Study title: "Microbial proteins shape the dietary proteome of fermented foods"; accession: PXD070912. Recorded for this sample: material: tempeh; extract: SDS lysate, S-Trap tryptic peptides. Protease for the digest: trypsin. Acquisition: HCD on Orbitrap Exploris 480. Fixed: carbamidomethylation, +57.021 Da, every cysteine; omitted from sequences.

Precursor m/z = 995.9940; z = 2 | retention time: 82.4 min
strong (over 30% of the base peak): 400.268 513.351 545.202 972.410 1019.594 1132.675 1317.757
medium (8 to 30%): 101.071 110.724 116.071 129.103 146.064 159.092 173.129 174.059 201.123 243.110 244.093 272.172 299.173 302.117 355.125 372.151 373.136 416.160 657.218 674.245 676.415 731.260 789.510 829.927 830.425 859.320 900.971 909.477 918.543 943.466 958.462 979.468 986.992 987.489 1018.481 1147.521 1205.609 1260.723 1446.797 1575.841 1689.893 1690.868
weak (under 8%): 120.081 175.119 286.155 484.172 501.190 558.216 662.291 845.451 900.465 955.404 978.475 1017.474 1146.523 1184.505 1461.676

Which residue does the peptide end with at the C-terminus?
That is lysine (K).

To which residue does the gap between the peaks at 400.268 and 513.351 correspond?
It works out to 113.083, which fits leucine or isoleucine (L/I) (residue mass 113.084).

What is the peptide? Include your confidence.
(ac)-MQNEEGQITELYIPRK
Reliability: 0.99

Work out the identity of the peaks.
  400.27 y3
  513.35 y4
  676.42 y5
  918.54 y7
  1019.59 y8
  1132.68 y9
  1260.72 y10
  1317.76 y11
  1446.80 y12
  1575.84 y13
  1689.89 y14
  845.45 y14^2+
  909.48 y15^2+
  174.06 b1
  302.12 b2
  416.16 b3
  545.20 b4
  674.25 b5
  859.32 b7
  972.41 b8
  129.10 y1-H2O
  900.47 y15-H2O^2+
  657.22 b5-NH3
  146.06 a1
  986.99 precursor-H2O^2+
  987.49 precursor-NH3^2+
  243.11 int. QN
  244.09 int. NE
  299.17 int. GQI
  355.13 int. NEE-H2O
  372.15 int. QNE
  373.14 int. NEE
  101.07 immonium Q
  900.97 y15-H2O^2+ isotope

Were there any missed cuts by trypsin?
1, after R15.

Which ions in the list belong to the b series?
b1, b2, b3, b4, b5, b7 and b8.